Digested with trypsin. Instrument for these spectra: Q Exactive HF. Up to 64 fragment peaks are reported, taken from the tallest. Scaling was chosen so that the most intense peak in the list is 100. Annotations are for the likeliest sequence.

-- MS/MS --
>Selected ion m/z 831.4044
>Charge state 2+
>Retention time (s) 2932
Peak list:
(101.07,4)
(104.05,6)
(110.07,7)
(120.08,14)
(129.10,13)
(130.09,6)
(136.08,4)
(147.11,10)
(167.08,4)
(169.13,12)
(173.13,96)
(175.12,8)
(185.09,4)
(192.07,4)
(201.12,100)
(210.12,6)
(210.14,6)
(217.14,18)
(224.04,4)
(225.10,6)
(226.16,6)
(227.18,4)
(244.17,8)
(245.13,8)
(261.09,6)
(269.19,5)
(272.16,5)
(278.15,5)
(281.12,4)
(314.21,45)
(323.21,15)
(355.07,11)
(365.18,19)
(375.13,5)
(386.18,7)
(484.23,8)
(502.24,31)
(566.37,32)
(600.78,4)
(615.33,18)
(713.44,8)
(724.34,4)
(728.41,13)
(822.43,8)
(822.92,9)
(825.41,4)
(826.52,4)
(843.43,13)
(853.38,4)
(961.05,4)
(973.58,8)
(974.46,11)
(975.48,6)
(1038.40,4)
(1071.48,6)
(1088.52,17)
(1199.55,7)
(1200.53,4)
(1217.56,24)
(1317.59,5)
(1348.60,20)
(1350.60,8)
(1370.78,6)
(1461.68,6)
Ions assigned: 147.11: y1, 278.15: y2, 365.18: y3, 502.24: y4, 615.33: y5, 728.41: y6, 843.43: y7, 1088.52: y9, 1217.56: y10, 1348.60: y11, 1461.68: y12, 201.12: b2, 314.21: b3, 129.10: y1-H2O, 130.09: y1-NH3, 484.23: y4-H2O, 1199.55: y10-H2O, 1200.53: y10-NH3, 173.13: a2, 217.14: int(LM-CO), 225.10: int(HS), 227.18: int(LL), 245.13: int(LM), 261.09: int(ME), 375.13: int(MEN), 104.05: Imm-M, 110.07: Imm-H
First choice: SLLMENMDILHSMK, probability 0.99
Theoretical neutral mass: 1660.7987 Da; Error: -2.7 ppm; Bond coverage: 11 of 13; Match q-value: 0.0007; Measured neutral mass: 1660.794 Da; Order not fixed by the main ion series: S1-L2, N6-M7